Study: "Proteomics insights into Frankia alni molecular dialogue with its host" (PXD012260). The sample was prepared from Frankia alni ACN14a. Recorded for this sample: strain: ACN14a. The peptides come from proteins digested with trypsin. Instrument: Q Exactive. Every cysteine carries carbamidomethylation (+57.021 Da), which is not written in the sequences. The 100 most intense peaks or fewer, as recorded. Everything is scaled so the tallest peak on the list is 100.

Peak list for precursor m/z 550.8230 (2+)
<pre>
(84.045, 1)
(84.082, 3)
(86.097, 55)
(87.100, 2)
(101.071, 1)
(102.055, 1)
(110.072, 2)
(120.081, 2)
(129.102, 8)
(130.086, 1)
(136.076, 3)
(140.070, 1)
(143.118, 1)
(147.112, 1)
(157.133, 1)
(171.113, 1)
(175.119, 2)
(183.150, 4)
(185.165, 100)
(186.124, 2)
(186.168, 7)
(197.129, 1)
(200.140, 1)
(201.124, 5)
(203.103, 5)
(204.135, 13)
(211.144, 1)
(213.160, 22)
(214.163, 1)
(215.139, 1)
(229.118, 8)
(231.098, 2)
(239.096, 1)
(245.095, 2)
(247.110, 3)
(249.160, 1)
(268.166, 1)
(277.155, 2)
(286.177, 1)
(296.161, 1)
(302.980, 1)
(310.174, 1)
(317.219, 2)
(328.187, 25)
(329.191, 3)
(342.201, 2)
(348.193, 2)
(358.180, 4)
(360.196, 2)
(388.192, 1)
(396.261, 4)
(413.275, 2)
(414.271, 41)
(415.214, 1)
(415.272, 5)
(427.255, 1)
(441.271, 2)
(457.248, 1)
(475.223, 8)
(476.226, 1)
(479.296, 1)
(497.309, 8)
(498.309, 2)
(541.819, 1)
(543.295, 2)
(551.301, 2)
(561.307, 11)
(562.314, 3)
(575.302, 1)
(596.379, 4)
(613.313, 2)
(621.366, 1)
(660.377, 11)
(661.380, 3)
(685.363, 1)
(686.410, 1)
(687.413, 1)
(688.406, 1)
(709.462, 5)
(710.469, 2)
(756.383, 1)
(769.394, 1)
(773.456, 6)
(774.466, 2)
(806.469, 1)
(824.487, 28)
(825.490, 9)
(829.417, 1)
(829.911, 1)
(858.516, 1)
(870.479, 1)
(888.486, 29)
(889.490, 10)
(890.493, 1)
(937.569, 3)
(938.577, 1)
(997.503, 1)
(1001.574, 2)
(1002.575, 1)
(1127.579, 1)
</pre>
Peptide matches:
1. VIDLVM(ox)PIGK [99%]
Mods: oxidation on M6; Theoretical neutral mass: 1099.6311 Da; Mass error: +0.3 ppm; Matched intensity: 91%; Species: Frankia alni; Measured neutral mass: 1099.631 Da; Order not fixed by the main ion series: none
Peak identities:
y1: 147.11
y2: 204.14
y3: 317.22
y4: 414.27
y5: 561.31
y6: 660.38
y7: 773.46
y8: 888.49
y9: 1001.57
b2: 213.16
b3: 328.19
b4: 441.27
y1-H2O: 129.10
y1-NH3: 130.09
y2-H2O: 186.12
y4-H2O: 396.26
y5-CH4SO: 497.31
y6-CH4SO: 596.38
y7-CH4SO: 709.46
y8-CH4SO: 824.49
y8-H2O: 870.48
y9-CH4SO: 937.57
b3-H2O: 310.17
a2: 185.17
a4: 413.28
p-H2O^2: 541.82
int(IG-CO): 143.12
int(IG): 171.11
int(PI-CO): 183.15
int(ID-CO): 201.12
int(PI): 211.14
int(ID): 229.12
int(M(ox)P): 245.10
int(VM(ox)): 247.11
int(PIG): 268.17
int(IDL): 342.20
int(M(ox)PI): 358.18
int(LVM(ox)): 360.20
int(LVM(ox)P): 457.25
int(DLVM(ox)): 475.22
imm(K-NH3): 84.08
imm(L/I): 86.10
imm(L/I) isotope: 87.10
a2 isotope: 186.17
b2 isotope: 214.16
b3 isotope: 329.19
y4 isotope: 415.27
int(DLVM(ox)) isotope: 476.23
y5-CH4SO isotope: 498.31
y5 isotope: 562.31
y6 isotope: 661.38
y7-CH4SO isotope: 710.47
y7 isotope: 774.47
y8-CH4SO isotope: 825.49
y8 isotope: 889.49
y8 2nd isotope: 890.49
y9-CH4SO isotope: 938.58
y9 isotope: 1002.58